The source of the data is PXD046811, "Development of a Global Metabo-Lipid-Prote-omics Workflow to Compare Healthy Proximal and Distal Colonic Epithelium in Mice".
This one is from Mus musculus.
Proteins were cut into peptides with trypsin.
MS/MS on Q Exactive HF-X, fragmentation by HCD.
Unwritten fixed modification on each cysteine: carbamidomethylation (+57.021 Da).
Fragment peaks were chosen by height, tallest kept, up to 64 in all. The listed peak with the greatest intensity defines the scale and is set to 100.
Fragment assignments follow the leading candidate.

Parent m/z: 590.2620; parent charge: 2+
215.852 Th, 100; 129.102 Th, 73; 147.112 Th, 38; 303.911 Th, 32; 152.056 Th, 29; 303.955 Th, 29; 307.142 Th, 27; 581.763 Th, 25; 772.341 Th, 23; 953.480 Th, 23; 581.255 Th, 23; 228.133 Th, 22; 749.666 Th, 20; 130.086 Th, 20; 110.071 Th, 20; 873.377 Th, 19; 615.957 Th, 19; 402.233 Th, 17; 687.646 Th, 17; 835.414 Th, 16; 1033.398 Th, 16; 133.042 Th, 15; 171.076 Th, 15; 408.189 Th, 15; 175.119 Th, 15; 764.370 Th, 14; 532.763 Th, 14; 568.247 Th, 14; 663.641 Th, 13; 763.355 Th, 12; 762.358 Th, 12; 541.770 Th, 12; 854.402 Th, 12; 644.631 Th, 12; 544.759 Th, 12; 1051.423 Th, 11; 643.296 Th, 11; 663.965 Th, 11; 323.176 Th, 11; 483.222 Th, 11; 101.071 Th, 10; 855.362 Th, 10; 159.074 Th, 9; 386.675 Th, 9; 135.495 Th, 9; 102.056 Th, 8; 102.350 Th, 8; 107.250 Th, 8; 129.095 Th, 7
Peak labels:
- 147.112: y1+ +K
- 307.142: y2+ +C
- 408.189: y3+ +T
- 762.358: y6+ +PQE
- 643.296: b5+
- 772.341: b6+ +E
- 386.675: b6++
- 873.377: b7+ +T
- 1033.398: b8+ +C
- 129.102: y1-H2O+
- 130.086: y1-NH3+
- 855.362: b7-H2O+
- 581.255: precursor-H2O++
- 581.763: precursor-NH3++
- 101.071: immonium Q
- 102.056: immonium E
- 133.042: immonium C(cam)
Peptide: TCRPQETCK 0.90
Modified residues: only the fixed ones
Elemental formula: C45H78N16O17S2
Matched intensity: 38%
Cleavages seen: 5 of 8
Precursor neutral mass: 1178.509 Da
Order not fixed by the main ion series: T1-R3, P4-Q5